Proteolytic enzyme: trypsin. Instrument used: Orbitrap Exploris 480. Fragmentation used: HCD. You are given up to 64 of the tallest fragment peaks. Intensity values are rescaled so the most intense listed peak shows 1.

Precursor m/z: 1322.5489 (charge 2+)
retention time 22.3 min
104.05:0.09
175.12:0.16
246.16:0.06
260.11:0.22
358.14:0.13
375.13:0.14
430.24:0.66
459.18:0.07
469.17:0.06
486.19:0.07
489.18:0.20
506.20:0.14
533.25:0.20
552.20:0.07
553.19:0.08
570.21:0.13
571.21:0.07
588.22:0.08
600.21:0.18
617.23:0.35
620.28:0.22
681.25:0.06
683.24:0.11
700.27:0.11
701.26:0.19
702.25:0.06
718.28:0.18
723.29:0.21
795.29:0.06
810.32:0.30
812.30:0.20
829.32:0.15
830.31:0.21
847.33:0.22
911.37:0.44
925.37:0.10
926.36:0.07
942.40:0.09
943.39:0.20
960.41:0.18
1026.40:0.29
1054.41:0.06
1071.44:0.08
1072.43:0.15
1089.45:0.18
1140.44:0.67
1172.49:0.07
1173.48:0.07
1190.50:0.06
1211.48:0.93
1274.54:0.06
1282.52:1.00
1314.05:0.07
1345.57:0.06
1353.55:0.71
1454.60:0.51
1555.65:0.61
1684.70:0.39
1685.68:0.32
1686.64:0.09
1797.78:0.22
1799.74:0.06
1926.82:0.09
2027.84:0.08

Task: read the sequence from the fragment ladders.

The precursor m/z of 1322.5489 at charge 2+ translates to a neutral mass of 2643.083 Da.

Series: y; read from: C-terminus; start: water plus a proton (19.018):
y1 175.12: +156.10 = R
y2 246.16: +71.04 = A
y4 430.24: +184.08 = possibly P + S
y5 533.25: +103.01 = C
y6 620.28: +87.03 = S
y7 723.29: +103.01 = C
y8 810.32: +87.03 = S
y9 911.37: +101.05 = T
y10 1026.40: +115.03 = D
y11 1140.44: +114.04 = N
y12 1211.48: +71.04 = A
y13 1282.52: +71.04 = A
y14 1353.55: +71.03 = A
y15 1454.60: +101.05 = T
y16 1555.65: +101.05 = T
y17 1684.70: +129.05 = E
y18 1797.78: +113.08 = L/I
y19 1926.82: +129.04 = E
The last y ion falls 717.27 short of MH+, which corresponds to residues not identified by this step

Beginning at a proton (1.007), read the b ions from the N-terminus:
b2 260.11: +259.10 = possibly C + R, or M + Q
b3 375.13: +115.02 = D
b4 489.18: +114.05 = N
b5 617.23: +128.05 = Q
b6 718.28: +101.05 = T
b7 847.33: +129.05 = E
b8 960.41: +113.08 = L/I
b9 1089.45: +129.04 = E
b10 1190.50: +101.05 = T

Result: <gap 259.10>DNQTELETTAAANDTSCSC<gap 184.08>AR, incomplete where a mass is shown. Mass does not tell L from I, so L stands for either.

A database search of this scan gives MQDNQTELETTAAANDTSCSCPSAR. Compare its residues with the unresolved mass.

- MQ: calculated 259.099, observed 259.10
- PS: calculated 184.085, observed 184.08
Peptide mass: 2643.085 Da (calculated).

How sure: 99%
Peak assignments:
175.12 y1+
246.16 y2+
430.24 y4+
533.25 y5+
620.28 y6+
723.29 y7+
810.32 y8+
911.37 y9+
1026.40 y10+
1140.44 y11+
1211.48 y12+
1282.52 y13+
1353.55 y14+
1454.60 y15+
1555.65 y16+
1684.70 y17+
1797.78 y18+
1926.82 y19+
260.11 b2+
375.13 b3+
489.18 b4+
617.23 b5+
718.28 b6+
847.33 b7+
960.41 b8+
1089.45 b9+
1190.50 b10+
600.21 b5-NH3+
700.27 b6-H2O+
701.26 b6-NH3+
829.32 b7-H2O+
830.31 b7-NH3+
942.40 b8-H2O+
943.39 b8-NH3+
1071.44 b9-H2O+
1072.43 b9-NH3+
1172.49 b10-H2O+
1173.48 b10-NH3+
358.14 int(QDN)
459.18 int(DNQT)
486.19 int(QDNQ)
104.05 imm M